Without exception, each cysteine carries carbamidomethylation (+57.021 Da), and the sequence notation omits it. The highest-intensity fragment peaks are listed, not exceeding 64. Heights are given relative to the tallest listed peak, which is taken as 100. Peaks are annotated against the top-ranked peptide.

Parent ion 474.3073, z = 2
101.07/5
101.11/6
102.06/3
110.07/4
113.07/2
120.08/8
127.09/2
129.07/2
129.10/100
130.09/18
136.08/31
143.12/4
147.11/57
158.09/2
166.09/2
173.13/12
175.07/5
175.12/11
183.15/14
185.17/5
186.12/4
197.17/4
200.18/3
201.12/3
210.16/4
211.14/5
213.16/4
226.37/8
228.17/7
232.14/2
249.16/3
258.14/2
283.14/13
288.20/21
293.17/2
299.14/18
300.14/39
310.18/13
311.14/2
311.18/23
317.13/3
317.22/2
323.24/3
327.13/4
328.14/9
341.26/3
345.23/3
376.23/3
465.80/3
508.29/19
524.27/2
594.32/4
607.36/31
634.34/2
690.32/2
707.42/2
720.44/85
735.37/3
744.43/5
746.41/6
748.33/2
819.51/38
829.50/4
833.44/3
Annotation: 720.44 = y(6), 819.51 = y(7), 607.36 = y(5), 136.08 = Imm-Y, 508.29 = y(4), 175.12 = y(1), 228.17 = b(2), 101.11 = a(1), 211.14 = b(2)-NH3, 210.16 = b(2)-H2O, 345.23 = y(3), 341.26 = b(3), 200.18 = a(2), 465.80 = p-NH3++, 323.24 = b(3)-H2O, 376.23 = IVY internal, 232.14 = y(2), 158.09 = y(1)-NH3
Best hit: KVIVYLGR
Probability correct: 0.99
Other possibilities: none
Modifications: none
Theoretical neutral mass: 946.5964 Da
Precursor error: +3.9 ppm
Matched intensity: 37%
Bonds covered: 7 of 7
Protein: Protein furry homolog-like (FRYL, O94915)
Position in protein: 1425-1432
Organism: Homo sapiens
Precursor neutral mass: 946.600 Da

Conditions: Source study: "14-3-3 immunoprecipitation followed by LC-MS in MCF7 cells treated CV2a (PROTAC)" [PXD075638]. Sampled organism(s): Homo sapiens. Conditions of this sample: strain: MCF7; material: cells; extract: pan-14-3-3 immunoprecipitation. Peptides were generated by digestion with trypsin. Data were collected with HCD fragmentation on Orbitrap Exploris 480.